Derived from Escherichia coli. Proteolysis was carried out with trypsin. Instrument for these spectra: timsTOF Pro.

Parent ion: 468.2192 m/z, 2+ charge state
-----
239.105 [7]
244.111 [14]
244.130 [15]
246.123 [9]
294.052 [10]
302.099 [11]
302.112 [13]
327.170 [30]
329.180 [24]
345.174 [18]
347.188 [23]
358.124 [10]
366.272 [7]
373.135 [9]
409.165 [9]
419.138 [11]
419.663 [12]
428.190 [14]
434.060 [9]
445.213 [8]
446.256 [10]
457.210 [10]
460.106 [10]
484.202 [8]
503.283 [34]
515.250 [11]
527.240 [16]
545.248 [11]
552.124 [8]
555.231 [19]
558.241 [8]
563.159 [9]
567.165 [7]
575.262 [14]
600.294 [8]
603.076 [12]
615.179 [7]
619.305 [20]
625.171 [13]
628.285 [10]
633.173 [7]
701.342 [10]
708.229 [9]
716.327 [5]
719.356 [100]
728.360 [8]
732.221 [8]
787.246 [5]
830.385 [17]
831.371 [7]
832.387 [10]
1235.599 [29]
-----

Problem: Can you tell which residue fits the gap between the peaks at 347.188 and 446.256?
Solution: The spacing comes out at 99.068. That corresponds to valine (V), residue mass 99.068.

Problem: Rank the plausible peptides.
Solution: SETDGVEAK
Estimated probability: 99%
Alternatives: n/a

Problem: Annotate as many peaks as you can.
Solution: 329.180 (y3-H2O); 347.188 (y3); 446.256 (y4); 503.283 (y5); 600.294 (y6-H2O); 701.342 (y7-H2O); 719.356 (y7); 830.385 (y8-H2O); 831.371 (y8-NH3)

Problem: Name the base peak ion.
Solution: Identity of m/z 719.356: y7 - the last 7 residues (TDGVEAK), charge 1+.